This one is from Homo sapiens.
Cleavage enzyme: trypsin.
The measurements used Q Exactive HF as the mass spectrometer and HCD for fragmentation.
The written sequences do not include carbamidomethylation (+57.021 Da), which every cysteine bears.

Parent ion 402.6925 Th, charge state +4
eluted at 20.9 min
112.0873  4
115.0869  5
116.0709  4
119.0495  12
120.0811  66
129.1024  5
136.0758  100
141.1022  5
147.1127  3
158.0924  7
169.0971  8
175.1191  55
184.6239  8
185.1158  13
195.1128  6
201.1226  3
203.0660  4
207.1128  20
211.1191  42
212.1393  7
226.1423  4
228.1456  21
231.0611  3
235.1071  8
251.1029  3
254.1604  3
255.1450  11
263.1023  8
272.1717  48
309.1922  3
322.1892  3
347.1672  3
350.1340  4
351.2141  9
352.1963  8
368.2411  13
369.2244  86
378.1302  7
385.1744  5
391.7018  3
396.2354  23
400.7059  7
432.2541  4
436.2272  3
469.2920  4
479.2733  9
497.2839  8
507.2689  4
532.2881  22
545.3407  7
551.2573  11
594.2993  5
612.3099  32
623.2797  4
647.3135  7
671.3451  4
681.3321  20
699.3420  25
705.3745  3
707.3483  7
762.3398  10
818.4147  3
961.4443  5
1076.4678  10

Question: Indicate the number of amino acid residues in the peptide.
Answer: A total of 14 residues.

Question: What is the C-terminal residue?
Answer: Arginine [R].

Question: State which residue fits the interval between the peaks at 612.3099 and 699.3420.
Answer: Difference 87.0321, in line with serine (S) (residue mass 87.0320).

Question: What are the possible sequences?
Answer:
  ARPATDSFDDYPPR, 99%

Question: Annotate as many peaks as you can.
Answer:
| m/z | ion |
|---|---|
| 112.0873 | imm R-17 |
| 120.0811 | imm F |
| 136.0758 | imm Y |
| 141.1022 | int. PA-28 |
| 158.0924 | y1-17 |
| 169.0971 | int. PA |
| 175.1191 | y1 |
| 185.1158 | y3^2 |
| 195.1128 | int. PP |
| 203.0660 | int. DS |
| 207.1128 | int. SF-28 |
| 211.1191 | b2-17 |
| 228.1456 | b2 |
| 231.0611 | int. DD |
| 235.1071 | int. SF |
| 254.1604 | y2-18 |
| 255.1450 | y2-17 |
| 263.1023 | int. FD |
| 272.1717 | y2 |
| 350.1340 | int. DSF |
| 351.2141 | y3-18 |
| 352.1963 | y3-17 |
| 368.2411 | a4 |
| 369.2244 | y3 |
| 378.1302 | int. FDD |
| 385.1744 | int. PATD |
| 396.2354 | b4 |
| 469.2920 | a5 |
| 479.2733 | b5-18 |
| 497.2839 | b5 |
| 532.2881 | y4 |
| 594.2993 | b6-18 |
| 612.3099 | b6 |
| 647.3135 | y5 |
| 671.3451 | a7 |
| 681.3321 | b7-18 |
| 699.3420 | b7 |
| 762.3398 | y6 |
| 961.4443 | b9 |
| 1076.4678 | b10 |

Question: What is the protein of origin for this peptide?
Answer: Eukaryotic translation initiation factor 4B (EIF4B, P23588), residues 201 to 214.

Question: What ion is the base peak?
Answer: What appears at m/z 136.0758 is imm Y, namely the immonium ion of tyrosine.